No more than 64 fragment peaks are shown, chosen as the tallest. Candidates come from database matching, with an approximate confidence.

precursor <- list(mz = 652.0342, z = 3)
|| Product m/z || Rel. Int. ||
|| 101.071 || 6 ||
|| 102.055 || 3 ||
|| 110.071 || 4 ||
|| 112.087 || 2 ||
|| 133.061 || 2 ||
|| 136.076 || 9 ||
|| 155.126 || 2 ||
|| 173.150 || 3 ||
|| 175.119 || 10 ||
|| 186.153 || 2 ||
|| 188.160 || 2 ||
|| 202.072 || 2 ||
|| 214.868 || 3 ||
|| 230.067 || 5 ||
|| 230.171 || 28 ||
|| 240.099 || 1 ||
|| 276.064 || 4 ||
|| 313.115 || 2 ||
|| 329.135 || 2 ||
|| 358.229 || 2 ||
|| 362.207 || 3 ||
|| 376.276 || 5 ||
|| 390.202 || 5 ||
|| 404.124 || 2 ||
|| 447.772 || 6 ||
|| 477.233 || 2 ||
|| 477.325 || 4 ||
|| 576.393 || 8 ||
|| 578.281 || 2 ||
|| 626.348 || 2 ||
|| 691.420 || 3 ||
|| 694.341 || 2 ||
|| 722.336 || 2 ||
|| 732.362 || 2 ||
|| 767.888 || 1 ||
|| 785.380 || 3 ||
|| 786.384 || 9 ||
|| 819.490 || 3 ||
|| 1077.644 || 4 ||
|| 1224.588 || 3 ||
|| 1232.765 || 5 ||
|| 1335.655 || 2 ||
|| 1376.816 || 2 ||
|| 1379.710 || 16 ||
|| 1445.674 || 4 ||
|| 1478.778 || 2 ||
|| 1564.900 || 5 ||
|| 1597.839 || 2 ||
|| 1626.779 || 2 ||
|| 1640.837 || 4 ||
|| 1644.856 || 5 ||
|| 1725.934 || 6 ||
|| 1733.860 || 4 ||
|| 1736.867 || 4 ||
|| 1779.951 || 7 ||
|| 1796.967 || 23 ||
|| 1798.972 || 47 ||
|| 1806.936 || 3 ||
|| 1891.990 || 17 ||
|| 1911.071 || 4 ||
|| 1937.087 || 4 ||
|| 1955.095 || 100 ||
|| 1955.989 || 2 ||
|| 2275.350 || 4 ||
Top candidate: (tmt)-C(cam)STGSPSK(tmt)DVTK(tmt)
Conf.: fairly high
Monoisotopic mass: 1953.0810 Da | Intensity explained: 18% | Cleavages seen: 8 of 11 | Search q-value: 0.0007 | From protein: Centrosomal protein of 170 kDa (CEP170, Q5SW79) | Protein positions: 967-978 | Precursor neutral mass: 1953.081 Da | Order not shown by the fragments: G4-S5, P6-K8
Matched peaks: 230.171: tag ion; 576.393: y3; 376.276: y1; 390.202: b1; 1232.765: y7; 1564.900: y11; 477.325: y2; 362.207: a1; 691.420: y4; 722.336: b5; 477.233: b2; 694.341: a5; 1376.816: y9; 578.281: b3

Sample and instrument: Organism of origin: Homo sapiens. Conditions of this sample: strain: iPSC line with NKX2-1 GFP and SFTPC tdTomato reporters; material: iPSC-derived alveolar epithelial type 2 cells; genotype: doxycycline-inducible KRAS G12D in AAVS1; extract: whole proteome; tmt mix: doxycycline vs vehicle. The digesting enzyme was trypsin. Which instrument? Q Exactive HF-X. Peaks come from MaxQuant's processed lists, in which most multiply charged fragments are given as 1+.